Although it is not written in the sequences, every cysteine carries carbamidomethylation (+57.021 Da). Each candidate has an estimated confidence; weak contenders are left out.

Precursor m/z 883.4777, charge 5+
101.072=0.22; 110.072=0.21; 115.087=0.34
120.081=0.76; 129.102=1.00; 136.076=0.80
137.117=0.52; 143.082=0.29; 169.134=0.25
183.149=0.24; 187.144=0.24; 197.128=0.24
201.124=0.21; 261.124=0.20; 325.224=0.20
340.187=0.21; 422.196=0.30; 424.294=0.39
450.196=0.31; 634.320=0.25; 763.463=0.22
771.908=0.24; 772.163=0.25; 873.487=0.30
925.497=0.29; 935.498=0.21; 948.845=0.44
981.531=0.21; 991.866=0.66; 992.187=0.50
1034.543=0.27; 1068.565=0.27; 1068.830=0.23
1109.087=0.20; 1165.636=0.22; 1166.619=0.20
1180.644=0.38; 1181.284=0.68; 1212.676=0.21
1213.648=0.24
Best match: AASGYPVKVPLEVQEADEAKLQQTEAELRKVDEAIALFQK as its M+1 isotope (prob. 90%)
PTMs: none; Elemental formula: C196H319N51O64; Intensity explained: 61%; Protein match: Valine--tRNA ligase (VARS1, P26640); Species: Homo sapiens; Observed mass: 4412.352 Da (M+1 peak); Order not shown by the fragments: S3-Y5, P6-K8, P10-E12, V13-Q14, A16-K20, Q22-V31, D32-K40
Ions assigned: 129.102 y1-H2O; 136.076 imm(Y); 120.081 imm(F); 991.866 y26+++; 948.845 y25+++; 424.294 int. PVKV; 1180.644 y31+++; 115.087 a2; 450.196 b5; 873.487 b9; 143.082 b2; 1034.543 y9; 169.134 int. PV-CO; 197.128 int. PV; 1213.648 y32+++; 101.072 imm(Q); 1165.636 y20++; 1212.676 b12; 340.187 int. PLE; 325.224 int. PVK; 1109.087 y19++; 261.124 int. YP

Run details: Organism: Homo sapiens. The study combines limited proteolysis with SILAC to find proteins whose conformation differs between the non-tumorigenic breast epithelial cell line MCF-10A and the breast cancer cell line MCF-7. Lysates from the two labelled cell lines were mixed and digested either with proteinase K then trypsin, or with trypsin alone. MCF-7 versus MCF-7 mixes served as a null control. Protease: trypsin. Which fragmentation method? HCD.